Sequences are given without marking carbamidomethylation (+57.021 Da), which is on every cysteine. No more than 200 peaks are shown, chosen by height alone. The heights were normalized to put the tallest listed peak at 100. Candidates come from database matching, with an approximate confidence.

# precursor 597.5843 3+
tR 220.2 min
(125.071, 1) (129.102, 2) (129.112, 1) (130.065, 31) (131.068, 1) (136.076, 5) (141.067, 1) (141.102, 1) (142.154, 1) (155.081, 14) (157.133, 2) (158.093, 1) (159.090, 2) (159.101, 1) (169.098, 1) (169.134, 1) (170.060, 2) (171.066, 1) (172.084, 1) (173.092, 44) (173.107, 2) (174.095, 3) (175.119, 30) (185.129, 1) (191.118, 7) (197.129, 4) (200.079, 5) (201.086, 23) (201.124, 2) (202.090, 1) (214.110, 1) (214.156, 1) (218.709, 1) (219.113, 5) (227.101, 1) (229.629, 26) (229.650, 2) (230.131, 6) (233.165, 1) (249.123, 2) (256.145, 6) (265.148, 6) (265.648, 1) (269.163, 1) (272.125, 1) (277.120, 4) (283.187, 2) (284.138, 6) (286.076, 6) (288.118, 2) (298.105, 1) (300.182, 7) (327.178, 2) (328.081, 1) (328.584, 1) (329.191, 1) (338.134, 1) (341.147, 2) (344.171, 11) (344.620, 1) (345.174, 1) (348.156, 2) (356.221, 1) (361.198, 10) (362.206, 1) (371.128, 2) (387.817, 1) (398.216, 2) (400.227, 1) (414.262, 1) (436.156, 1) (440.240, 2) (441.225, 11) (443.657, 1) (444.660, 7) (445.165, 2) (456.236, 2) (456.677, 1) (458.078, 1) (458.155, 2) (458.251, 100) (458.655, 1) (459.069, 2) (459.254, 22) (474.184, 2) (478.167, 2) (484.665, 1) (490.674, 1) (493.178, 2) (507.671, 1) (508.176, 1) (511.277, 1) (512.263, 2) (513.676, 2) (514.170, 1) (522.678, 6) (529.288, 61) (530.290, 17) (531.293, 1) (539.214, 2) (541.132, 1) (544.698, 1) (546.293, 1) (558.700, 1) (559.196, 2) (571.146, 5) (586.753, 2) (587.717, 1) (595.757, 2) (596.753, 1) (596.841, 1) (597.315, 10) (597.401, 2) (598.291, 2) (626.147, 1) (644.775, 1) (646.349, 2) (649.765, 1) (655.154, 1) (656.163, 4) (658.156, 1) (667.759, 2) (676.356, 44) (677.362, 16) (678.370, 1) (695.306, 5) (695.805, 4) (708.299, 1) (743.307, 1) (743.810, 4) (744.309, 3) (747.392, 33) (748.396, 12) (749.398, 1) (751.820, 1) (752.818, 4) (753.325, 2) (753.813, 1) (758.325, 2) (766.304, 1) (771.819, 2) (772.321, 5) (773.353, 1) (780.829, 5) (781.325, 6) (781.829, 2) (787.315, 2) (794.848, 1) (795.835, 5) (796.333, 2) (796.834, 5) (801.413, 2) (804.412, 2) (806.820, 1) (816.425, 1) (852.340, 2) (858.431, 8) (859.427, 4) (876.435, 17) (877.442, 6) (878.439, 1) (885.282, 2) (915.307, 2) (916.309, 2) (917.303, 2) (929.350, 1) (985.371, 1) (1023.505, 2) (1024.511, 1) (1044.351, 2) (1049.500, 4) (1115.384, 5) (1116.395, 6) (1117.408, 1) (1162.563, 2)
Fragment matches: y_1 +R (175.119); y_2 +W (361.198); y_3 +P (458.251); y_3^2 (229.629); y_4 +A (529.288); y_4^2 (265.148); y_5 +F (676.356); y_6 +A (747.392); y_7 +E (876.435); y_8 +F (1023.505); y_13^2 (795.835); b_2 +AE (201.086); b_3 +S (288.118); b_6 +D(fe)AQ (655.154); b_8 +IF (915.307); b_9 +E (1044.351); b_10 +A (1115.384); y_1-NH3 (158.093); y_2-NH3 (344.171); y_3-H2O (440.240); y_3-NH3 (441.225); y_4-H2O (511.277); y_7-H2O (858.431); y_12-H2O^2 (743.307); y_13-NH3^2 (787.315); a_2 (173.092); internal AP-CO (141.102); internal AP (169.098); internal AF-CO (191.118); internal AF (219.113); internal FE-CO (249.123); internal PW-CO (256.145); internal FE (277.120); internal PW (284.138); internal FEA (348.156); immonium R (129.112); immonium W (159.090); a_2+i (174.095); b_2+i (202.090); y_3^2+i (230.131); y_4^2+i (265.648); y_2-NH3+i (345.174); y_3+i (459.254); y_4+i (530.290); y_4+2i (531.293); y_5+i (677.362); y_5+2i (678.370); y_6+i (748.396); y_6+2i (749.398); y_13^2+i (796.333); y_13^2+2i (796.834); y_7-H2O+i (859.427); y_7+i (877.442); y_7+2i (878.439); b_8+i (916.309); y_8+i (1024.511); b_10+i (1116.395); b_10+2i (1117.408)
Peptide call: AESDAQIFEAFAPWR, carrying an iron(III) ion in place of three protons (+52.911 Da) at an undetermined site 90%
Neutral mass: 1789.731 Da

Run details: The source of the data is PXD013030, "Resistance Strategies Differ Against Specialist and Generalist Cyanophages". The study examines how naturally resistant marine Synechococcus cyanobacteria resist infection by specialist and generalist cyanophages, and whether resistance acts outside the cell (blocking entry) or inside it (arrest during infection). Proteomics was run on cyanobacterial cultures infected with cyanophages, plus an uninfected culture. Sample details: organism: Synechococcus; treatment: cyanophage infection. Digestion enzyme: trypsin. Instrument: Q Exactive, HCD.